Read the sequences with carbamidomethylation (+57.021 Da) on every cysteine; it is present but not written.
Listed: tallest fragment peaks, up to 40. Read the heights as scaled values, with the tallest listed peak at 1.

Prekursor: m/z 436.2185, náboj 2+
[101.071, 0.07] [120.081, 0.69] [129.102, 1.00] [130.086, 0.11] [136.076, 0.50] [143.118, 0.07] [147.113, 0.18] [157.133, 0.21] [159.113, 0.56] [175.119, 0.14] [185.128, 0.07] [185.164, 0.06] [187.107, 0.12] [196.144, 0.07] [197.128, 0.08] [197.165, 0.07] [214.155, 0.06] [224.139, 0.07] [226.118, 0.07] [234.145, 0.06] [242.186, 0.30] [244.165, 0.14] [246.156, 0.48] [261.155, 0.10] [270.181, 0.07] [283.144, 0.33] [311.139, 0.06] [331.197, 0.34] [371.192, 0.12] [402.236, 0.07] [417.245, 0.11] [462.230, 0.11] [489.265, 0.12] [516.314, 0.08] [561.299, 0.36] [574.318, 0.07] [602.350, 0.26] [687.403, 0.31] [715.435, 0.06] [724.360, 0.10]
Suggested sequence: FYVTDAR
Certainty: 98%
Mods: none
Chemical formula: C40H58N10O12
Calculated mass: 870.4236 Da
Explained intensity: 35%
Bond coverage: 5 of 6
Protein match: ACT domain-containing protein (D9Q98_002301, A0A9D4TW48)
Location: 119-125
Taxon: Chlorella vulgaris
Precursor neutral mass: 870.422 Da
Peak annotations: Imm-F 120.081, Imm-Y 136.076, y1+ 175.119, y2+ 246.156, a2+ 283.144, b2+ 311.139, y4+ 462.230, y5+ 561.299, y6+ 724.360

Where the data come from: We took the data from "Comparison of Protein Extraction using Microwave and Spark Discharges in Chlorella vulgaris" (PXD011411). In terms of species, the sample is from Chlorella vulgaris. Digestion: trypsin. Setup: Q Exactive, HCD.